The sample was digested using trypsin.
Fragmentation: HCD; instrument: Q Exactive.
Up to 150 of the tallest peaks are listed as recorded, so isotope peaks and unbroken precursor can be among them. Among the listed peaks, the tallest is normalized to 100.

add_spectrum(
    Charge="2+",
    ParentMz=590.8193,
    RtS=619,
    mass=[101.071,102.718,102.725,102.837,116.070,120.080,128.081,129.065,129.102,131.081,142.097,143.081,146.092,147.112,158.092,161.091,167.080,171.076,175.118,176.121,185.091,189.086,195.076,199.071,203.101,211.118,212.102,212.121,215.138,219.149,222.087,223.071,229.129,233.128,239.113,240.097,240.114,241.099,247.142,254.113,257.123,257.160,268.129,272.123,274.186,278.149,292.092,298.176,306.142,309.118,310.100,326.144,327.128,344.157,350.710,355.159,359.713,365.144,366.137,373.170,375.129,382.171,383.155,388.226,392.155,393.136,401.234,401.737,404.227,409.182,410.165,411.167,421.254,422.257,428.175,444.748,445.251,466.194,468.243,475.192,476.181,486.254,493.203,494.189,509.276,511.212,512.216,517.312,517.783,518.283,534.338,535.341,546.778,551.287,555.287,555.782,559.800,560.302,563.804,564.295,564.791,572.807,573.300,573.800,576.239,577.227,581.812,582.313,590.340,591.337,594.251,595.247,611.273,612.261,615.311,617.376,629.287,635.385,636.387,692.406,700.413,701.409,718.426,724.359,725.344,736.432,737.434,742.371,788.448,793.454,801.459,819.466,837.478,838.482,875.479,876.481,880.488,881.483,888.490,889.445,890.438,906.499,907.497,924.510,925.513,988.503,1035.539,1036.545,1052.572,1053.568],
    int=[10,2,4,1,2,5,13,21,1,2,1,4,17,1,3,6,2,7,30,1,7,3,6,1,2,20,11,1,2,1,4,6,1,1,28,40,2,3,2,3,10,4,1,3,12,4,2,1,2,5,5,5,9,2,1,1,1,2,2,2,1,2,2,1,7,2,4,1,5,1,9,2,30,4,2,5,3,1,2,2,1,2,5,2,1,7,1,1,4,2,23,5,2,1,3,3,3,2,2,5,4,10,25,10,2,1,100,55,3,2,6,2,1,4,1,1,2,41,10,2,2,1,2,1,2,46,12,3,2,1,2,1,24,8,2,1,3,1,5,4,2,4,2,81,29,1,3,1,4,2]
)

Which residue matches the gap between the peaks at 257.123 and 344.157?
The residue matching the gap of 87.034 is serine (S), residue mass 87.032.

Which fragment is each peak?
175.12 y1, 274.19 y2, 421.25 y3, 534.34 y4, 635.39 y5, 736.43 y6, 837.48 y7, 924.51 y8, 1052.57 y9, 257.12 b2, 344.16 b3, 158.09 y1-NH3, 257.16 y2-NH3, 404.23 y3-NH3, 517.31 y4-NH3, 617.38 y5-H2O, 718.43 y6-H2O, 359.71 y6-H2O++, 819.47 y7-H2O, 906.50 y8-H2O, 1035.54 y9-NH3, 517.78 y9-H2O++, 239.11 b2-H2O, 240.10 b2-NH3, 326.14 b3-H2O, 327.13 b3-NH3, 428.18 b4-NH3, 629.29 b6-H2O, 742.37 b7-H2O, 889.45 b8-H2O, 988.50 b9-H2O, 101.07 a1, 229.13 a2, 581.81 precursor-H2O++, 161.09 ST-CO internal, 171.08 ST-H2O internal, 185.09 TT-H2O internal, 189.09 ST internal, 203.10 TT internal, 215.14 TL internal, 219.15 FV-CO internal, 247.14 FV internal, 120.08 immonium F, 176.12 y1 iso1, 240.11 b2-H2O iso1, 241.10 b2-NH3 iso1, 422.26 y3 iso1, 518.28 y9-H2O++ iso1, 535.34 y4 iso1, 582.31 precursor-H2O++ iso1, 636.39 y5 iso1, 737.43 y6 iso1, 838.48 y7 iso1, 907.50 y8-H2O iso1, 925.51 y8 iso1, 1036.55 y9-NH3 iso1, 1053.57 y9 iso1

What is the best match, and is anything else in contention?
QQSTTTLFVR 0.99

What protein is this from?
RNA-binding region RNP-1 domain-containing protein (DDB_G0284167, Q54Q30, Dictyostelium discoideum), residues 196 to 205.

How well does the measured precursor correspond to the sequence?
The computed m/z is 590.8197; the error is therefore -0.6 ppm.